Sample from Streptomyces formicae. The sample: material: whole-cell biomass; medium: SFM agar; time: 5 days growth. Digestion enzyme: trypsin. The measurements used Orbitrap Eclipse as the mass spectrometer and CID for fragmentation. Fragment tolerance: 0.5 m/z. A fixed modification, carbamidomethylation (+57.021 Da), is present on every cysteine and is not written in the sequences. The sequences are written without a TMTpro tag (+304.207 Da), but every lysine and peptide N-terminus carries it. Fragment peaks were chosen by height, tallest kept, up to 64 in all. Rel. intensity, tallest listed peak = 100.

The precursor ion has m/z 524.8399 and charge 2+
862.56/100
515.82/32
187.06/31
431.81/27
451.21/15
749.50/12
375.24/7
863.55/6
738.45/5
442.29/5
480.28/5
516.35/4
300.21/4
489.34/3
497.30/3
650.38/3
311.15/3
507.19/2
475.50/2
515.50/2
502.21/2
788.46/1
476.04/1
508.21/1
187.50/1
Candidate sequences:
1) FVVVLPA (95%)
Modifications: only the fixed ones; Elemental formula: C46[13C]7H86N8[15N]2O11; Error: -0.1 ppm; Explained intensity: 69%; Cleavages seen: 3 of 6; Measured neutral mass: 1047.665 Da
Peak labels:
862.56/100 b5
515.82/32 prec-H2O²⁺
187.06/31 y2
431.81/27 none
451.21/15 none
749.50/12 b4
375.24/7 none
863.55/6 b5 iso1
738.45/5 none
442.29/5 none
480.28/5 y5-H2O
516.35/4 none
300.21/4 y3
489.34/3 none
497.30/3 none
650.38/3 b3
311.15/3 none
507.19/2 none
475.50/2 none
515.50/2 none
502.21/2 none
788.46/1 none
476.04/1 none
508.21/1 none
187.50/1 none